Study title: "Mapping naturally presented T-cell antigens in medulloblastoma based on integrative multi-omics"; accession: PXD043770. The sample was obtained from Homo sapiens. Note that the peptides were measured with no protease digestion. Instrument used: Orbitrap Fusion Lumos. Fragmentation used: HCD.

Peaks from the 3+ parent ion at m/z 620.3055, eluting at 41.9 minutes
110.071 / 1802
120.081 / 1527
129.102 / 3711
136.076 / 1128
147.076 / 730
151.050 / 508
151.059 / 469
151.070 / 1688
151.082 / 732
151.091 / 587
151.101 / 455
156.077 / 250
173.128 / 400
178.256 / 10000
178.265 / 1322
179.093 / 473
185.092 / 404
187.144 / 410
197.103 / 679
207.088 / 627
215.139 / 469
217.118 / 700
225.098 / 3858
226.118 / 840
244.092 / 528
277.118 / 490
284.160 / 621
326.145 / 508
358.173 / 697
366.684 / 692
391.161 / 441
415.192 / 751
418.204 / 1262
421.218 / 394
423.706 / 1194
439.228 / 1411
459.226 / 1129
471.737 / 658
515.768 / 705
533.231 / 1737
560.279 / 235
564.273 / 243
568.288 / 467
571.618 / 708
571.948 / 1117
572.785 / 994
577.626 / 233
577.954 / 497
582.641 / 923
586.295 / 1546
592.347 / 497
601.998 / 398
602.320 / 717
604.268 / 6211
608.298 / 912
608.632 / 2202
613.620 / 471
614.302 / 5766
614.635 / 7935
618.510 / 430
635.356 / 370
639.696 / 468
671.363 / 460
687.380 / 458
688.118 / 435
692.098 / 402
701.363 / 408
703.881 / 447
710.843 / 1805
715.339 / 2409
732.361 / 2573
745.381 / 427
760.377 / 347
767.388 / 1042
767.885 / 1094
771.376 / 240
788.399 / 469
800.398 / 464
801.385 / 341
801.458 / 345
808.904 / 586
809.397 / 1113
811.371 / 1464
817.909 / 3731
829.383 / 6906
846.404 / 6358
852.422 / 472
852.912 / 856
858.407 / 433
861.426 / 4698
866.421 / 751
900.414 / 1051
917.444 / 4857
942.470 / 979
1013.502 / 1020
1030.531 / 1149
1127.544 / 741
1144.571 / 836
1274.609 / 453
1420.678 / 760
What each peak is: 147.08 y1 +Q, 418.20 y3 +RD, 533.23 y4 +D, 604.27 y5 +A, 732.36 y6 +K, 366.68 y6 2+, 846.40 y7 +N, 423.71 y7 2+, 917.44 y8 +A, 459.23 y8 2+, 1030.53 y9 +L, 515.77 y9 2+, 1144.57 y10 +N, 572.79 y10 2+, 1420.68 y12 +FE, 710.84 y12 2+, 767.39 y13 2+ +I, 817.91 y14 2+ +T, 861.43 y15 2+ +S, 225.10 b2 +HS, 326.15 b3 +T, 439.23 b4 +I, 586.30 b5 +F, 715.34 b6 +E, 358.17 b6 2+, 829.38 b7 +N, 415.19 b7 2+, 942.47 b8 +L, 471.74 b8 2+, 1013.50 b9 +A, 1127.54 b10 +N, 564.27 b10 2+, 244.09 y2-H2O, 900.41 y8-NH3, 808.90 y14-H2O 2+, 809.40 y14-NH3 2+, 852.42 y15-H2O 2+, 852.91 y15-NH3 2+, 207.09 b2-H2O, 421.22 b4-H2O, 568.29 b5-H2O, 811.37 b7-H2O, 197.10 a2, 801.39 a7, 614.30 precursor-H2O 3+, 614.64 precursor-NH3 3+, 187.14 internal TI-CO, 215.14 internal TI, 277.12 internal FE, 391.16 internal FEN, 110.07 imm H, 120.08 imm F, 767.89 y13 2+ isotope
Possible sequences: {"HSTIFENLANKADRDQ": "99%"}
Modifications: none | Molecular formula: C78H123N25O28 | Error: -1.2 ppm | Backbone bonds with an ion: 14 of 15 | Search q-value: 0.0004 | Observed mass: 1857.895 Da